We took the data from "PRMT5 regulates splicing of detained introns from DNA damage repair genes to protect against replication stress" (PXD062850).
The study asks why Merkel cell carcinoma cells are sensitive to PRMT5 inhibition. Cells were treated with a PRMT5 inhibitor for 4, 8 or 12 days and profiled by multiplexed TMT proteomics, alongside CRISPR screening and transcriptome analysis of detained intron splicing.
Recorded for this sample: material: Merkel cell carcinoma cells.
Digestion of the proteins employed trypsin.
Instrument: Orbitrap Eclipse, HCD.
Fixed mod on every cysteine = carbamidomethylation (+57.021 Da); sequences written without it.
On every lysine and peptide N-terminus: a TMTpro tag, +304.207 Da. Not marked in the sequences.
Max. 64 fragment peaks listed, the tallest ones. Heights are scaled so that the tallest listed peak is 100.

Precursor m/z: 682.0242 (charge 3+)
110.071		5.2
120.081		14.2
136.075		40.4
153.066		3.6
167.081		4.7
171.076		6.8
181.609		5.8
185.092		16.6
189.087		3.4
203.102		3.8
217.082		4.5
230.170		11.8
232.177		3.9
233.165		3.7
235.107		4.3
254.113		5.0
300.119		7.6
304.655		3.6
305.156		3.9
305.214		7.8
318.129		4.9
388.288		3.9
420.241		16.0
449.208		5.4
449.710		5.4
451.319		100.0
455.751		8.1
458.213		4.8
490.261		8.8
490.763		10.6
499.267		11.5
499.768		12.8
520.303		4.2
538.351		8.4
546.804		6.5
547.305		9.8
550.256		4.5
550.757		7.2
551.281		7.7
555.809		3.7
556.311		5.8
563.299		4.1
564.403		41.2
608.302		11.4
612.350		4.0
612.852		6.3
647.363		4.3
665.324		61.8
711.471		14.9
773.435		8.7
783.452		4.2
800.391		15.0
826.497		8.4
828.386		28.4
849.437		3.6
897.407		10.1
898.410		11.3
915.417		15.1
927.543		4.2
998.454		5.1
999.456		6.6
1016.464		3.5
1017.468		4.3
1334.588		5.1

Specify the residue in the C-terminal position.
Lysine, written K.

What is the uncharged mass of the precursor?
Evaluating 3 × (m/z − 1.00728) gives 2043.051 Da.

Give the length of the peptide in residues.
Length: 13 residues.

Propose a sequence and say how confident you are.
DMGGYSTTTDFIK
Certainty: 0.99

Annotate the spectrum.
ion	m/z
imm. F	120.081
imm. Y	136.075
int(ST-H2O)	171.076
int(TT-H2O)	185.092
int(ST)	189.087
int(TT)	203.102
int(TD)	217.082
int(TTD-H2O)	300.119
tag ion	305.214
int(TTD)	318.129
b1	420.241
y1	451.319
b2	551.281
y2	564.403
b3	608.302
b4	665.324
y3	711.471
a5	800.391
y4	826.497
b5	828.386
b6-H2O	897.407
b6-H2O isotope	898.410
b6	915.417
y5	927.543
b7-H2O	998.454
b7	1016.464
b7 isotope	1017.468

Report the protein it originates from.
Isocitrate dehydrogenase [NAD] subunit beta, mitochondrial (IDH3B, O43837), residues 362 to 374.

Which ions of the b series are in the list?
b1, b2, b3, b4, b5, b6 and b7.